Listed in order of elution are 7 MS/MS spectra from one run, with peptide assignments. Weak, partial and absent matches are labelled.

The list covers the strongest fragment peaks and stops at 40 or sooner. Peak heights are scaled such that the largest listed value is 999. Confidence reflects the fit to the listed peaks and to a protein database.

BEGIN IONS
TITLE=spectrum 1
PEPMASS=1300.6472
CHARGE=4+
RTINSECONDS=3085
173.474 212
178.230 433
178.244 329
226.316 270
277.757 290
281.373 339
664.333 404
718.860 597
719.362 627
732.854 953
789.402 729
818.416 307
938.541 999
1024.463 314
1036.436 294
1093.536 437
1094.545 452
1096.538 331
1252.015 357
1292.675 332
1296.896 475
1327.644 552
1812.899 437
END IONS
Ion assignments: -
Leading candidate: unidentified
Precursor neutral mass: 5198.560 Da

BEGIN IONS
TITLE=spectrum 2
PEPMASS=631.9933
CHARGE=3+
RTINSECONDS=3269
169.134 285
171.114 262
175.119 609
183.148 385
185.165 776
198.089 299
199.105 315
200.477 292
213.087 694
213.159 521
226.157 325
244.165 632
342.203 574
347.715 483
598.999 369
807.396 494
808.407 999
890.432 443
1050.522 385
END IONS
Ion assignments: -
Leading candidate: no reliable match
Precursor neutral mass: 1892.958 Da

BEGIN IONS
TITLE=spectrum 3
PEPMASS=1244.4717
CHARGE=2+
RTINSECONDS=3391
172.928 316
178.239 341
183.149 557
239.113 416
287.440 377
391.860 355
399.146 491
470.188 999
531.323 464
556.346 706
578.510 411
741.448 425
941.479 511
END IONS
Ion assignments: -
Leading candidate: unknown
Precursor neutral mass: 2486.929 Da

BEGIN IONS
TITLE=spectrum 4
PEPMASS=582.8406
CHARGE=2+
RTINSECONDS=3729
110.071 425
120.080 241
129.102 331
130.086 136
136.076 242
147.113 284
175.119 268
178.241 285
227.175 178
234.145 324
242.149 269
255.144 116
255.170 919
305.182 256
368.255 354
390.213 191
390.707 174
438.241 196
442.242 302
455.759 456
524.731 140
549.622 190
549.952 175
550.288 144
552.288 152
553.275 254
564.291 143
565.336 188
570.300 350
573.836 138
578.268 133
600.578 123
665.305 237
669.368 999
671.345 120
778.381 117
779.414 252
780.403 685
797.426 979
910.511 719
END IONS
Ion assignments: -
Leading candidate: not identified
Precursor neutral mass: 1163.667 Da

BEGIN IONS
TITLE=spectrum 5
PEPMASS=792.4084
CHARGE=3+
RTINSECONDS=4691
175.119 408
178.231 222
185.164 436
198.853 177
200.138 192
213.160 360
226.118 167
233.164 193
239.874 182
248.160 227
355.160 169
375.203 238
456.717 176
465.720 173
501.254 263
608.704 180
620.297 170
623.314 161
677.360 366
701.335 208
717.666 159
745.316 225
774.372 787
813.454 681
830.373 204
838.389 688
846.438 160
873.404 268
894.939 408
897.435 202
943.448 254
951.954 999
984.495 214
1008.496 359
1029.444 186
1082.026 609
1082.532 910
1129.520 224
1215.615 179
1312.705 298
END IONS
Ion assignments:
175.119 y1
185.164 a2
213.160 b2
375.203 int FLN
774.372 y13 2+
838.389 y14 2+
894.939 y15 2+
943.448 y16-NH3 2+
951.954 y16 2+
1008.496 y17 2+
1082.026 y18 2+
1082.532 y18 2+ isotope
Leading candidate: LVFLNLQGNSLC[Carbamidomethyl]QEEGIRER, probable
Modified residues: carbamidomethylation on C12; Precursor error: -1.2 ppm; Protein match: Geranylgeranyl transferase type-2 subunit alpha (Rabggta, Q9JHK4); Precursor neutral mass: 2374.203 Da; Residues whose order the peaks leave open: L1-V2, G8-E19

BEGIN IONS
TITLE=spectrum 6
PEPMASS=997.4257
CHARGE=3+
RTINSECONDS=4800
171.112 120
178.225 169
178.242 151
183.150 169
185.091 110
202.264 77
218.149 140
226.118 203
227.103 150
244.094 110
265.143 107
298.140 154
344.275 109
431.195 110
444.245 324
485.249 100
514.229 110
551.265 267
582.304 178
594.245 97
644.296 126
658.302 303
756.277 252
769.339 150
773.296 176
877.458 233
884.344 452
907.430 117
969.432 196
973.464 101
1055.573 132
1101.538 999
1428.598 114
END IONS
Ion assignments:
218.149 y2
298.140 int PEA
444.245 y4
551.265 y10 2+
658.302 int PPFQGM
907.430 y8
1101.538 y10
Leading candidate: MDSSNTQGIENPGFETT[Phospho]PPFQGMPEAK, unlikely or MDSS[Phospho]NTQGIENPGFETTPPFQGMPEAK, unlikely or MDS[Phospho]SNTQGIENPGFETTPPFQGMPEAK, unlikely or MDSSNTQGIENPGFET[Phospho]TPPFQGMPEAK, unlikely
The doubt is over which residue is modified.
Precursor neutral mass: 2989.255 Da

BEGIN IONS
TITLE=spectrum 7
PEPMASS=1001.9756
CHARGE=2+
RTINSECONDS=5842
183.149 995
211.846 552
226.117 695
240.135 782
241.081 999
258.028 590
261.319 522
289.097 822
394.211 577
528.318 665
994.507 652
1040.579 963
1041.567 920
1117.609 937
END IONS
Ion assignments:
289.097 b2
1040.579 y8
Leading candidate: C[Carbamidomethyl]QC[Carbamidomethyl]TDGQIYEIFSLIR, possible
Precursor neutral mass: 2001.937 Da

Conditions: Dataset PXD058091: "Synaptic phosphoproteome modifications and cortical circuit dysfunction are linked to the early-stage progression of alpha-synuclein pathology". Sample organism: Mus musculus. Sample conditions: strain: C57; material: sensorimotor cortex homogenate; treatment: alpha-synuclein preformed fibrils; time: 3 months post-injection; extract: phosphopeptide enrichment (PolyMAC). Enzyme: trypsin. Data were collected with HCD fragmentation on Orbitrap Fusion Lumos.